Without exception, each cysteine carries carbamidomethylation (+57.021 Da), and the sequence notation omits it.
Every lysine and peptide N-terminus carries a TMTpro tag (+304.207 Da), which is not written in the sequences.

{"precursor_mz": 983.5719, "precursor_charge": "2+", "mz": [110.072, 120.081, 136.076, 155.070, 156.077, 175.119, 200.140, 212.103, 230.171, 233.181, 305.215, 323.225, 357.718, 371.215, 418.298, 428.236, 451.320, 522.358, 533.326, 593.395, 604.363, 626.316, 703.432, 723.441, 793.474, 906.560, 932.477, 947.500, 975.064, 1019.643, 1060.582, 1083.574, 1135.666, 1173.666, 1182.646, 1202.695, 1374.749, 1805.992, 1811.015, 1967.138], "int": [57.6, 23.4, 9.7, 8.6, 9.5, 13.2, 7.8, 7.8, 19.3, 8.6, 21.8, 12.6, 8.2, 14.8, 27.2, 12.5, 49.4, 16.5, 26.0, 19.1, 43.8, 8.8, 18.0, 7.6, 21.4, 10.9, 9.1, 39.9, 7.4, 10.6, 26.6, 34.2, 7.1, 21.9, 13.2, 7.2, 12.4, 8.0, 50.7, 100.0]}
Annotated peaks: 451.320 y1, 522.358 y2, 593.395 y3, 793.474 y5, 906.560 y6, 1019.643 y7, 418.298 b1, 533.326 b2, 604.363 b3, 703.432 b4, 947.500 b6, 1060.582 b7, 1173.666 b8, 975.064 prec-NH3^2, 305.215 cleaved tag
Shortlist:
  LDAVEDLLAEAAK	99%
Modifications: only the fixed ones | Elemental formula: C75[13C]14H150N16[15N]4O28 | Monoisotopic mass: 1965.1280 Da | Precursor mass error: +0.7 ppm | Matched intensity: 43% | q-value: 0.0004 | Source protein: DNA mismatch repair protein (MSH6, A0A9F2R2R8) | Residues: 623-635 | Precursor neutral mass: 1965.129 Da

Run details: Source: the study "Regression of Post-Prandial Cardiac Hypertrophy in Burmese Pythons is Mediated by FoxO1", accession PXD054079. The sample material stems from Python bivittatus. Conditions of this sample: material: heart ventricle tissue; mixed: pooled feeding timepoints (TMT multiplex). enzyme=trypsin. For these measurements the instrument was Q Exactive HF-X. Fragment m/z values are singly charged equivalents where a charge could be assigned, and as recorded otherwise.